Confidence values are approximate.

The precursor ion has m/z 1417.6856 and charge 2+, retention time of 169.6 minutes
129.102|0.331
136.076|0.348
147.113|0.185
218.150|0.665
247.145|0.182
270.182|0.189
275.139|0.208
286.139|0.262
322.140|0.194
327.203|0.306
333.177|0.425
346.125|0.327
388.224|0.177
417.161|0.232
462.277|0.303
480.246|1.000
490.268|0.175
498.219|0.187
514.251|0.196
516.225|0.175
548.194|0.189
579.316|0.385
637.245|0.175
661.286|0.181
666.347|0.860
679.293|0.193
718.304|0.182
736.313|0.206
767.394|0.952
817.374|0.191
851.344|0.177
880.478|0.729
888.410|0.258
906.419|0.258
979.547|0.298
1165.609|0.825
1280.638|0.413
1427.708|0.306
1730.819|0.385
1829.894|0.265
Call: GVLGYTEDAVVSTDFN[+0.9840]GEVLTSVFDAK 0.99
Modified residues: deamidation on N16
Molecular formula: C126H192N28O46
Error: +0.7 ppm
Bonds covered: 18 of 26
Order not shown by the fragments: G1-L3, T6-A9, S12-D14, G17-E18
Identified fragments: 129.102 a2, 136.076 imm(Y), 147.113 y1, 218.150 y2, 247.145 internal VF, 270.182 b3, 286.139 internal DAV, 322.140 internal GYT, 327.203 b4, 333.177 y3, 346.125 internal TED, 417.161 internal TEDA, 480.246 y4, 490.268 b5, 579.316 y5, 666.347 y6, 767.394 y7, 817.374 b8-H2O, 880.478 y8, 888.410 b9-H2O, 906.419 b9, 979.547 y9, 1165.609 y11, 1280.638 y12, 1427.708 y13, 1730.819 y16, 1829.894 y17

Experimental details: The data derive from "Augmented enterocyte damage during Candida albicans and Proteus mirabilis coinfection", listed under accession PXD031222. Organisms in this study: Candida albicans and Proteus mirabilis HI4320. Sample conditions: strain: HI4320; medium: KBM cell culture medium; treatment: none (unconditioned medium); time: 5 h. The peptides result from digestion with trypsin. These spectra were measured on Q Exactive HF.